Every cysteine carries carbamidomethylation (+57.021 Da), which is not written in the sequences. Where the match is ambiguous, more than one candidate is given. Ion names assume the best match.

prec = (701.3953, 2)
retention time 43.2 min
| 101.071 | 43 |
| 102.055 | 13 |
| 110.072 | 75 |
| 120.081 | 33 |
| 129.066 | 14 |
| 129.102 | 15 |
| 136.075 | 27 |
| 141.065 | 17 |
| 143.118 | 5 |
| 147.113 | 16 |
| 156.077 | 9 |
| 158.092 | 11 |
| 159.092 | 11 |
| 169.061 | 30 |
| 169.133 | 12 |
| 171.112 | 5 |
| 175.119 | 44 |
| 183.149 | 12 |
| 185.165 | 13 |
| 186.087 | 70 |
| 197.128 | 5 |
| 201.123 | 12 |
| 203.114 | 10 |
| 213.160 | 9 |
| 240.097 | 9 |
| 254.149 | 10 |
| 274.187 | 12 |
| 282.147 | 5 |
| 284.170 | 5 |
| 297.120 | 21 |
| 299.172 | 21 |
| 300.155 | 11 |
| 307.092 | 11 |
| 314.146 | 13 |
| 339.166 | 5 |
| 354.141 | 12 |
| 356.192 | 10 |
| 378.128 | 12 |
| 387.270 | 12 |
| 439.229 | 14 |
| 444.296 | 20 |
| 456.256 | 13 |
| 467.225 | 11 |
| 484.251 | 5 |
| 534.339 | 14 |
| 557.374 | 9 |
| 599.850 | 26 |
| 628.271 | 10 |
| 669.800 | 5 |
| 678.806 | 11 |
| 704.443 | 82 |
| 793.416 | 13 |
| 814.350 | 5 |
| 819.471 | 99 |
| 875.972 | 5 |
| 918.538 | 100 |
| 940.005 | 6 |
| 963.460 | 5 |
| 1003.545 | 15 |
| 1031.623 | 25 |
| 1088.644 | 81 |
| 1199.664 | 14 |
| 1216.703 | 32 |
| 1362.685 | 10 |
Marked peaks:
Imm-Q 101.07
Imm-F 120.08
internal-GL-CO 143.12
a2 158.09
b2-NH3 169.06
internal-GL 171.11
y1 175.12
internal-LV-CO 185.17
b2 186.09
internal-LV 213.16
y2 274.19
b3-NH3 297.12
internal-QGL 299.17
b3 314.15
b4-NH3 354.14
y3 387.27
a5 456.26
b5-NH3 467.23
b5 484.25
y4 534.34
y11-H2O^2 599.85
y6 704.44
y7 819.47
y8 918.54
y9 1031.62
y10 1088.64
y11 1216.70
Assignment: GQQGLVDGLFLVR (prob. 0.99)
Modifications: none; Precursor error: -1.1 ppm; Share of listed intensity explained: 64%; Source protein: Growth factor receptor-bound protein 7 (GRB7, Q14451); Residues: 446-458; Organism: Homo sapiens; Precursor neutral mass: 1400.776 Da; Order taken from the database: G1-Q2, G8-L9

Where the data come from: The biological material was derived from Homo sapiens. Sample details: run type: fraction series; strain: Hep3B; material: cells; health: hepatocellular carcinoma; method: Q Exactive, data-dependent LC-MS/MS; fraction: fraction 14. The spectra were recorded with HCD fragmentation.